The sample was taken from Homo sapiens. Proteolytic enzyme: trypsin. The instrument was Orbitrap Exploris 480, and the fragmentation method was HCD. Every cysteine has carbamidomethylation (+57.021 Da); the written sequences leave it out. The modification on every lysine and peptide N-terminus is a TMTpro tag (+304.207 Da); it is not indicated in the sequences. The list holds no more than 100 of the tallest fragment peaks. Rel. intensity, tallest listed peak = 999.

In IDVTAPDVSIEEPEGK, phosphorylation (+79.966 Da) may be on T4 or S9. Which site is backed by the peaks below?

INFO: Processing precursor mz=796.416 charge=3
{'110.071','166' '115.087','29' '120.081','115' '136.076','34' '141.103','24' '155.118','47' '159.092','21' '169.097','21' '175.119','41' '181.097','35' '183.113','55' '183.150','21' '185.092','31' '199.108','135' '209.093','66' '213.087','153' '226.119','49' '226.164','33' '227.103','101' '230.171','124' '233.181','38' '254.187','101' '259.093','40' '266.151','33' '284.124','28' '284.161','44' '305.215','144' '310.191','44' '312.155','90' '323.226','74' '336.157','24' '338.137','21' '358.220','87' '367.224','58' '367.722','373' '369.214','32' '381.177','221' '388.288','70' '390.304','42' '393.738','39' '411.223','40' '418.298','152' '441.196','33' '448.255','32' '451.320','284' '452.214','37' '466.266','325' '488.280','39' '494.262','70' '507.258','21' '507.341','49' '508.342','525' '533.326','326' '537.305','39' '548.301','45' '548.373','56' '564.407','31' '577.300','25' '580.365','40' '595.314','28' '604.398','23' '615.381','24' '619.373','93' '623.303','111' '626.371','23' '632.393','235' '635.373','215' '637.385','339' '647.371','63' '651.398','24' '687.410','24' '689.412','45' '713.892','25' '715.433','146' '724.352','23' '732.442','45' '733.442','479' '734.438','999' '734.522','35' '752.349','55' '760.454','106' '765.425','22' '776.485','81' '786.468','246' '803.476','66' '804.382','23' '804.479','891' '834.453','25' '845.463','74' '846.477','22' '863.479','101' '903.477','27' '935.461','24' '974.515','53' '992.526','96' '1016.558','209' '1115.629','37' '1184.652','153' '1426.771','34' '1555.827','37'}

site: S9 | peptide: IDVTAPDVS(+79.97)IEEPEGK. The site that agrees with b4 at 733.442, b5 at 804.479 and b7 at 1016.558 is S9 and not T4.

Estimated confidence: high
Assigned peaks: 734.438 y4; 804.479 b5; 508.342 y2; 733.442 b4; 367.722 y4 2+; 637.385 y3; 533.326 b2; 451.320 y1; 786.468 b5-H2O; 632.393 b3; 1016.558 b7; 1184.652 b9-H3PO4; 213.087 int. PD; 418.298 b1; 715.433 b4-H2O; 305.215 intact tag; 199.108 int. EP-CO; 227.103 int. EP; 863.479 y5; 992.526 y6; 619.373 y3-H2O; 312.155 int. PDV; 776.485 a5; 845.463 y5-H2O; 209.093 int. EP-H2O; 974.515 y6-H2O; 310.191 y3-H2O 2+; 390.304 a1; 259.093 int. EE; 1555.827 b12-H3PO4; 1115.629 b8; 1426.771 b11-H3PO4; 226.164 y1 2+; 369.214 int. VTAP; 185.092 int. PD-CO; 284.124 int. APD; 141.103 int. AP-CO; 604.398 a3; 169.097 int. AP